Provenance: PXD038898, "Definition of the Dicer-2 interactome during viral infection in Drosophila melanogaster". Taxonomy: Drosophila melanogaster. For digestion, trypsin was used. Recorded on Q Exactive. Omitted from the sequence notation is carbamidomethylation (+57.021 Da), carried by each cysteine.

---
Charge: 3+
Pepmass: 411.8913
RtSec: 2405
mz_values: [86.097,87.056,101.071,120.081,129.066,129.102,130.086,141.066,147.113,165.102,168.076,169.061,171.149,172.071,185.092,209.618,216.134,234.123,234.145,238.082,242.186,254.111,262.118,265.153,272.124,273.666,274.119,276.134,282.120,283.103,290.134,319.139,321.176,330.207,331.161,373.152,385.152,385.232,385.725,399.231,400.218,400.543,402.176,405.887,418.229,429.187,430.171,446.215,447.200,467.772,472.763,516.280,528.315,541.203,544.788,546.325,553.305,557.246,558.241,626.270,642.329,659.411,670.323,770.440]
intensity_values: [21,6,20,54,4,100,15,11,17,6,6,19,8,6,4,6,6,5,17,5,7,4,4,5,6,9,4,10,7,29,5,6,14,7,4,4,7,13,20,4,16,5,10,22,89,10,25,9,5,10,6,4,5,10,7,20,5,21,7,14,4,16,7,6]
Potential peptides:
* QGNFQIKPSSK [high, 99%]
Mods: none | Precursor error: +0.6 ppm | Intensity explained: 84% | Observed mass: 1232.652 Da | Order not fixed by the main ion series: G2-N3
Annotated peaks: 86.097 (immonium L/I), 87.056 (immonium N), 101.071 (a1), 120.081 (immonium F), 129.102 (y1-H2O), 130.086 (y1-NH3), 147.113 (y1), 168.076 (b2-H2O), 169.061 (b2-NH3), 172.071 (int GN), 185.092 (int PS), 209.618 (y4^2), 216.134 (y2-H2O), 234.123 (int NF-CO), 234.145 (y2), 242.186 (int IK), 254.111 (int PSS-H2O), 262.118 (int NF), 265.153 (y5-NH3^2), 272.124 (int PSS), 273.666 (y5^2), 276.134 (int FQ), 282.120 (b3-H2O), 283.103 (b3-NH3), 319.139 (int GNF), 321.176 (y3), 330.207 (y6^2), 385.232 (y7-H2O^2), 385.725 (y7-NH3^2), 400.218 (y4-H2O), 405.887 (prec-H2O^3), 418.229 (y4), 429.187 (b4-H2O), 430.171 (b4-NH3), 447.200 (b4), 467.772 (y8^2), 516.280 (y9-NH3^2), 528.315 (y5-H2O), 544.788 (y10-NH3^2), 546.325 (y5), 553.305 (y10^2), 557.246 (b5-H2O), 659.411 (y6), 770.440 (y7-NH3)